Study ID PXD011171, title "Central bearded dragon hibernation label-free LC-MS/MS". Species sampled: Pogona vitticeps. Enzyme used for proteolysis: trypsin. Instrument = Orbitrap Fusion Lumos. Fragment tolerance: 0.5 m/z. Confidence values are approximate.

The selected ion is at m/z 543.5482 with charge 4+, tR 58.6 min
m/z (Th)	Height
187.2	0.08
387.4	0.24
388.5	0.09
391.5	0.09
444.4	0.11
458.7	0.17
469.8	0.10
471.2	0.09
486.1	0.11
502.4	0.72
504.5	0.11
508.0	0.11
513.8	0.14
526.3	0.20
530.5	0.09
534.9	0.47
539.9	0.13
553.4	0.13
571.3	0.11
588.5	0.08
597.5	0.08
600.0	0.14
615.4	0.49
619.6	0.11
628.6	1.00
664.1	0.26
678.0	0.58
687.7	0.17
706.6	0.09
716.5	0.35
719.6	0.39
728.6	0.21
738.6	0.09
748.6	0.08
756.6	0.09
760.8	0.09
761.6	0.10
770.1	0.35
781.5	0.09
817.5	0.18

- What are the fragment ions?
  387.4 -> y3 +IVR, 502.4 -> y4 +D, 615.4 -> y5 +L, 716.5 -> y6 +T, 817.5 -> y7 +T, 571.3 -> b5, 469.8 -> b8^2 +PNR, 526.3 -> b9^2 +I, 600.0 -> b10^2 +F, 628.6 -> b11^2 +G, 678.0 -> b12^2 +V, 728.6 -> b13^2 +T, 597.5 -> y5-H2O, 619.6 -> b11-H2O^2, 719.6 -> b13-H2O^2, 770.1 -> b14-H2O^2, 388.5 -> y3 isotope

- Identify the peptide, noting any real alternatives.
  HGVYNPNRIFGVTTLDIVR, probability 0.99

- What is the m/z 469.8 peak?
  m/z 469.8 represents b8^2, namely the first 8 residues (HGVYNPNR), charge 2+.

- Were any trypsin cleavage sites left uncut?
  Cleavage did not occur after R8; the total is 1.

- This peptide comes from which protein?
  Malate dehydrogenase (MDH2, A0ABM5EMH6), residues 158 to 176.

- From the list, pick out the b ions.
  b5, b8, b9, b10, b11, b12 and b13.